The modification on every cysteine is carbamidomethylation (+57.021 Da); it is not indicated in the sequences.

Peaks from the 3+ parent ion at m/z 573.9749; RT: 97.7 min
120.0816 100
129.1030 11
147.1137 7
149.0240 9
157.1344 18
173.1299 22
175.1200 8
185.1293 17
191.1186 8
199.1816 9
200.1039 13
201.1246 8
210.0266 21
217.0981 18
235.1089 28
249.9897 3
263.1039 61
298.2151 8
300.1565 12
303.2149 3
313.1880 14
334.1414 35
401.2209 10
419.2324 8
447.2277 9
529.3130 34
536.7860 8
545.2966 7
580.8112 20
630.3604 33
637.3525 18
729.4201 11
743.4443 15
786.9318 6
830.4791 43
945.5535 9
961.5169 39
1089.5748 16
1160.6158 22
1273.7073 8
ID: FDAIIAQMSITPERK
Conf.: 99%
Alternative assignments: none in contention
Precursor error: +0.2 ppm | Order not shown by the fragments: P12-E13
Ions assigned:
ion	m/z
y1	147.1137
y2	303.2149
y4	529.3130
y5	630.3604
y6	743.4443
y7	830.4791
y8	961.5169
y9	1089.5748
y9^2	545.2966
y10	1160.6158
y10^2	580.8112
y11	1273.7073
y11^2	637.3525
y13^2	729.4201
y14^2	786.9318
b2	263.1039
b3	334.1414
b4	447.2277
y1-H2O	129.1030
y9-NH3^2	536.7860
a2	235.1089
a4	419.2324
int(AI-CO)	157.1344
int(SI-CO)	173.1299
int(AI)	185.1293
int(AQ)	200.1039
int(SI)	201.1246
int(AII)	298.2151
int(DAI)	300.1565
int(IAQ)	313.1880
F immonium	120.0816

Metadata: Proteolysis: trypsin. Spectra from Q Exactive.